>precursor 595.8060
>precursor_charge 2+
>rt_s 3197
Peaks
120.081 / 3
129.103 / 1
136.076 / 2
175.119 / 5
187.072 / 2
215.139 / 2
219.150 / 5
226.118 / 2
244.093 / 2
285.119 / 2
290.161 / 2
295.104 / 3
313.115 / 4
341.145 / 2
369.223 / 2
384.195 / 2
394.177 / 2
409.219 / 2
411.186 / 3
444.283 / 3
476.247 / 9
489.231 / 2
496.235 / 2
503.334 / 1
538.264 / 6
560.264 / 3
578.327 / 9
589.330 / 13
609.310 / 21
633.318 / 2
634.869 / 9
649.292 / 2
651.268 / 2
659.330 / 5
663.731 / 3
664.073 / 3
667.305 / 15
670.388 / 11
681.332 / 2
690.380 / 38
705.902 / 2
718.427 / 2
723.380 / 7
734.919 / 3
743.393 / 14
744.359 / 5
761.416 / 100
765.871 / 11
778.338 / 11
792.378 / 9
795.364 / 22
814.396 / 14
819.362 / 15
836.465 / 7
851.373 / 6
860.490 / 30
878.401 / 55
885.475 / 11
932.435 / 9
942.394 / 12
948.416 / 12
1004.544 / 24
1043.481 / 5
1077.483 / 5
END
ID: ADGSVATLTAER, 99%
PTMs: none; Theoretical neutral mass: 1189.5939 Da; Mass error: +3.0 ppm; Explained intensity: 38%; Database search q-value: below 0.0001; Source protein: ribose-5-phosphate isomerase (BN1205_092300, B9QKE6); Protein positions: 247-258; Protein's organism: Toxoplasma gondii; Neutral mass: 1189.597 Da; Order taken from the database: A1-D2, T9-E11
What each peak is:
y(1)	175.119
y(4)	476.247
y(5)	589.330
y(6)	690.380
y(7)	761.416
y(8)	860.490
y(10)	1004.544
b(2)	187.072
b(3)	244.093
b(4)-H2O	313.115
internal TL	215.139
Looks chimeric with: FVM(ox)QEEFSR (2+), giving y(3) 409.219, y(4) 538.264, y(5) 667.305, y(6) 795.364

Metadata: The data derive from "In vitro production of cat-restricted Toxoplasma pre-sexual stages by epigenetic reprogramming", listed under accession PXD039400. The study covers Homo sapiens and Toxoplasma gondii RH. Sample details: strain: RH AP2XII-1 mAID / AP2XI-2 mAID; material: infected human foreskin fibroblast cells; genotype: AP2XII-1 and AP2XI-2 conditional double knockdown (auxin-inducible degron); treatment: indole-3-acetic acid (AP2 depletion); time: 48 h; medium: DMEM with 10% fetal bovine serum. Protease: trypsin. Spectra from Q Exactive HF.